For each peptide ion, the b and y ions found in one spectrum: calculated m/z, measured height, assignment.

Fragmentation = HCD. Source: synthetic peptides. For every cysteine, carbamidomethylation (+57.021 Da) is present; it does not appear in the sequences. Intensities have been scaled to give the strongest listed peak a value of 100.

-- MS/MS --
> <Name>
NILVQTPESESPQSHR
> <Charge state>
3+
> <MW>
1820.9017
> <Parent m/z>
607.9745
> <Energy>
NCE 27
# Ion m/z	intensity	label
175.119	3	y1
228.134	56	b2
312.178	2	y2
312.664	3	y5^2
341.218	36	b3
356.180	3	y6^2
399.210	3	y3
464.218	3	y8^2
577.265	42	y10^2
624.321	11	y5
627.789	35	y11^2
669.393	1	b6
691.818	30	y12^2
711.353	11	y6
741.353	48	y13^2
797.895	100	y14^2
840.396	3	y7
927.428	7	y8
1056.470	2	y9
1153.523	34	y10
1254.571	8	y11
1382.630	2	y12

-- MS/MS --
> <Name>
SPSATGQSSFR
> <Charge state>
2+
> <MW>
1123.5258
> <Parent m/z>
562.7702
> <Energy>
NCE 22
# Ion m/z	intensity	label
175.119	8	y1
185.092	57	b2
272.124	25	b3
322.187	6	y2
343.161	40	b4
391.693	15	y7^2
409.219	11	y3
444.209	45	b5
470.728	38	y9^2
496.251	31	y4
501.230	8	b6
519.254	100	y10^2
624.310	17	y5
629.289	10	b7
681.331	91	y6
716.321	5	b8
782.379	100	y7
803.353	2	b9
853.416	36	y8
940.448	62	y9
950.421	3	b10
1037.501	1	y10

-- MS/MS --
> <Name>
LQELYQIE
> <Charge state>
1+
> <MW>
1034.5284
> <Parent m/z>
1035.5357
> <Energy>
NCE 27
# Ion m/z	intensity	label
242.150	40	b2
371.193	100	b3
389.203	19	y3
484.277	48	b4
552.266	16	y4
647.340	49	b5
775.398	41	b6
888.483	29	b7

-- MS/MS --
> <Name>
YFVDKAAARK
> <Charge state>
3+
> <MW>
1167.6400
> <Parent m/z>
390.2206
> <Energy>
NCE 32
# Ion m/z	intensity	label
147.113	2	y1
223.148	2	y4^2
258.666	6	y5^2
303.214	3	y2
311.139	9	b2
322.714	34	y6^2
374.251	16	y3
380.227	38	y7^2
429.761	39	y8^2
445.288	50	y4
503.296	38	y9^2
516.325	100	y5
644.420	28	y6
759.447	48	y7
858.516	2	y8

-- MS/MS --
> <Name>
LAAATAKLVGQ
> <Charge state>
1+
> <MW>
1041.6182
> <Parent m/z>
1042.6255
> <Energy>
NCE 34
# Ion m/z	intensity	label
147.076	3	y1
185.128	19	b2
204.098	7	y2
256.166	39	b3
303.166	5	y3
327.203	25	b4
416.250	3	y4
428.250	39	b5
499.287	39	b6
544.345	25	y5
615.382	9	y6
627.382	33	b7
716.430	4	y7
740.466	100	b8
787.467	2	y8
839.535	34	b9
858.504	1	y9
896.556	5	b10

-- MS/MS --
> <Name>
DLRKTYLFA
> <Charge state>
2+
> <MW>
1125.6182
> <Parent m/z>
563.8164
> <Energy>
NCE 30
# Ion m/z	intensity	label
229.118	7	b2
237.123	100	y2
350.207	3	y3
385.219	7	b3
389.216	8	b6^2
445.758	26	b7^2
506.303	57	y8^2
513.314	6	b4
519.293	37	b8^2
614.362	8	b5
777.425	26	b6
890.509	66	b7
898.515	4	y7
1037.578	3	b8

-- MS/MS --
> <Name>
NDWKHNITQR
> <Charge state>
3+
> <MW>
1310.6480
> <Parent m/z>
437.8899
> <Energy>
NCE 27
# Ion m/z	intensity	label
175.119	25	y1
230.077	25	b2
303.178	20	y2
384.709	50	y6^2
398.180	20	b6^2
404.225	100	y3
448.757	50	y7^2
517.309	30	y4
541.796	85	y8^2
599.310	80	y9^2
631.352	45	y5
768.411	50	y6
795.353	5	b6

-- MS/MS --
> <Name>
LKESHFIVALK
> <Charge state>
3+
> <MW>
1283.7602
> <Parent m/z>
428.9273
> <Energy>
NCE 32
# Ion m/z	intensity	label
147.113	100	y1
242.186	14	b2
260.197	45	y2
298.164	8	b5^2
331.234	38	y3
345.731	1	y6^2
371.229	5	b3
371.698	22	b6^2
414.261	36	y7^2
428.240	15	b7^2
430.302	43	y4
457.777	16	y8^2
477.774	9	b8^2
513.293	33	b9^2
522.298	17	y9^2
543.386	26	y5
586.345	30	y10^2
595.320	18	b5
690.455	25	y6
742.388	17	b6
827.514	5	y7
855.472	5	b7
914.546	8	y8
954.541	3	b8
1025.578	8	b9
1043.588	4	y9

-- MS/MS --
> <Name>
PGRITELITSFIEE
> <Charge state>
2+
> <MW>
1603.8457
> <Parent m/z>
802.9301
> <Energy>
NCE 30
# Ion m/z	intensity	label
148.060	24	y1
277.103	32	y2
311.183	5	b3
384.224	25	b7^2
390.187	22	y3
440.766	43	b8^2
491.290	29	b9^2
525.314	6	b5
534.806	34	b10^2
537.255	5	y4
608.340	25	b11^2
654.357	18	b6
664.882	12	b12^2
725.335	6	y6
729.404	10	b13^2
767.441	41	b7
880.525	74	b8
981.573	26	b9
1068.605	43	b10
1215.673	100	b11
1328.757	45	b12

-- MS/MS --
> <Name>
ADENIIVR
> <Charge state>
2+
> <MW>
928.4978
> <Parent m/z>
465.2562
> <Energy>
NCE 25
# Ion m/z	intensity	label
175.119	26	y1
187.071	51	b2
250.681	1	y4^2
274.187	41	y2
316.114	11	b3
372.224	4	y6^2
387.271	100	y3
429.738	3	y7^2
430.157	14	b4
500.355	38	y4
543.241	13	b5
614.398	59	y5
656.325	2	b6
743.441	57	y6
755.393	1	b7
858.468	16	y7

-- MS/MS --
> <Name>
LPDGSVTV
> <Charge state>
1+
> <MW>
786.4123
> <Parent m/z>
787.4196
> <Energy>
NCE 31
# Ion m/z	intensity	label
211.144	21	b2
219.134	20	y2
326.171	32	b3
383.193	35	b4
470.225	86	b5
569.293	76	b6
670.341	32	b7
674.336	100	y7

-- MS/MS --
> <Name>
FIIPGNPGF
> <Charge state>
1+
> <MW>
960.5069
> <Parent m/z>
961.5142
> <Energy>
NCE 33
# Ion m/z	intensity	label
166.086	3	y1
223.108	3	y2
261.160	33	b2
320.160	99	y3
374.244	4	b3
434.203	15	y4
588.278	100	y6
642.361	4	b6
701.362	13	y7

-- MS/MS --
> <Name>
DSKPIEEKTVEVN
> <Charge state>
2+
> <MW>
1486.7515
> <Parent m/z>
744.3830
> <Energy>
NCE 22
# Ion m/z	intensity	label
133.061	7	y1
232.129	18	y2
331.161	25	b3
361.172	8	y3
428.214	2	b4
460.240	2	y4
541.298	9	b5
561.288	3	y5
564.301	3	b10^2
579.306	15	y10^2
628.822	26	b11^2
643.354	30	y11^2
670.341	7	b6
678.356	100	b12^2
686.870	64	y12^2
689.383	7	y6
799.383	8	b7
818.425	8	y7
927.478	7	b8
947.468	7	y8
1028.526	3	b9
1127.594	7	b10
1157.605	74	y10
1256.637	10	b11